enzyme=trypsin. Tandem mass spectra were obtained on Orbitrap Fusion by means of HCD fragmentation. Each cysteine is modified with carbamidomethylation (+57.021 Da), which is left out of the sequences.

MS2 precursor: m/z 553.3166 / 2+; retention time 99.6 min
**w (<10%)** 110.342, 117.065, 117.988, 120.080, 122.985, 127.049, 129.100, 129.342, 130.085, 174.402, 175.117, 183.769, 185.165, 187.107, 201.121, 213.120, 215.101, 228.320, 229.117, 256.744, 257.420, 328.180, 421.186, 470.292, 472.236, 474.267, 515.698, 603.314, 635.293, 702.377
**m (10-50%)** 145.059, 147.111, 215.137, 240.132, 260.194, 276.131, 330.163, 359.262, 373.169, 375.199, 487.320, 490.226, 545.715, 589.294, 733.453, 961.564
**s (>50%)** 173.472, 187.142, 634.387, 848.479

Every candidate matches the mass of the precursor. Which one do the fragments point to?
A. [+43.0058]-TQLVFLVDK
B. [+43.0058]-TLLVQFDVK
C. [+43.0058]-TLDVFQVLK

Answer: C

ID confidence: good, 90%
Identified fragments: 117.065 = a1; 120.080 = imm. F; 129.100 = y1-H2O; 130.085 = y1-NH3; 145.059 = b1; 147.111 = y1; 187.107 = int(DV-CO); 201.121 = int(LD-CO); 215.101 = int(DV); 229.117 = int(LD); 240.132 = b2-H2O; 260.194 = y2; 276.131 = int(FQ); 359.262 = y3; 373.169 = b3; 375.199 = int(VFQ); 470.292 = y4-NH3; 472.236 = b4; 474.267 = int(VFQV); 487.320 = y4; 490.226 = int(DVFQ); 634.387 = y5; 733.453 = y6; 848.479 = y7; 961.564 = y8